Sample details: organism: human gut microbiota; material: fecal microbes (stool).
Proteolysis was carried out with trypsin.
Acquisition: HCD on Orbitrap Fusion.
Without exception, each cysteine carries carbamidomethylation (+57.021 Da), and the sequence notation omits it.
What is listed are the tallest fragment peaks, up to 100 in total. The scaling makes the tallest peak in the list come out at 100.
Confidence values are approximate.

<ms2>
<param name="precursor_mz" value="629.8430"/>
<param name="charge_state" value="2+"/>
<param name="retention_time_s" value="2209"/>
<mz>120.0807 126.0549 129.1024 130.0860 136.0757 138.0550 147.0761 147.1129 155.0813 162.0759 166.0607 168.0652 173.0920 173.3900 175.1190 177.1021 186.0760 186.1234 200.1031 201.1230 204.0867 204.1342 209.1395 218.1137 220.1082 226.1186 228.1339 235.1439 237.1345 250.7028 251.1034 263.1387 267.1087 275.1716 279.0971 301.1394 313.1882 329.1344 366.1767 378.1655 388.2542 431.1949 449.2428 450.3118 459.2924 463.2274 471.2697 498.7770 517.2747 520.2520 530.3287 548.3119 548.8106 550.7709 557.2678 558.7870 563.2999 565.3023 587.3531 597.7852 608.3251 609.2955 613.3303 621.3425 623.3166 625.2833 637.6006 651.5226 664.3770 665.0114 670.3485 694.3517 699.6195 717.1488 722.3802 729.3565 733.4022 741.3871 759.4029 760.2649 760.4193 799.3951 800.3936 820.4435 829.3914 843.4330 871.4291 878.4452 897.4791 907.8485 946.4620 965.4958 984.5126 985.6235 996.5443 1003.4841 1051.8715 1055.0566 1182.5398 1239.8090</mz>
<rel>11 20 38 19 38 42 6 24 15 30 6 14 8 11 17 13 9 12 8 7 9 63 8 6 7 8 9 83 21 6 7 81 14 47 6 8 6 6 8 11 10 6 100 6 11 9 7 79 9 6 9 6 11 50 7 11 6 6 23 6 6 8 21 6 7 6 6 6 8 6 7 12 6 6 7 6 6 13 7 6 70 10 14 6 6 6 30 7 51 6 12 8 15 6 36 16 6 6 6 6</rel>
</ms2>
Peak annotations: 129.1024 [y1-H2O], 130.0860 [y1-NH3], 136.0757 [immonium Y], 147.1129 [y1], 155.0813 [internal TA-H2O], 173.0920 [internal TA], 186.1234 [y2-H2O], 204.1342 [y2], 209.1395 [internal VH-CO], 235.1439 [a2], 237.1345 [internal VH], 263.1387 [b2], 267.1087 [internal HE], 275.1716 [y3], 313.1882 [internal ALAG], 366.1767 [internal VHE], 388.2542 [y4], 449.2428 [y9++], 459.2924 [y5], 498.7770 [y10++], 530.3287 [y6], 548.3119 [y11++], 729.3565 [b6], 760.4193 [y8], 800.3936 [b7], 843.4330 [a8], 871.4291 [b8], 897.4791 [y9], 984.5126 [b9], 996.5443 [y10]
Candidates:
- YVVHETAALAGK (high, 99%)
PTMs: none | Molecular formula: C57H91N15O17 | Precursor mass error: -0.2 ppm | Matched intensity: 57% | Bonds covered: 10 of 11 | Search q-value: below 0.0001 | Order not shown by the fragments: E5-T6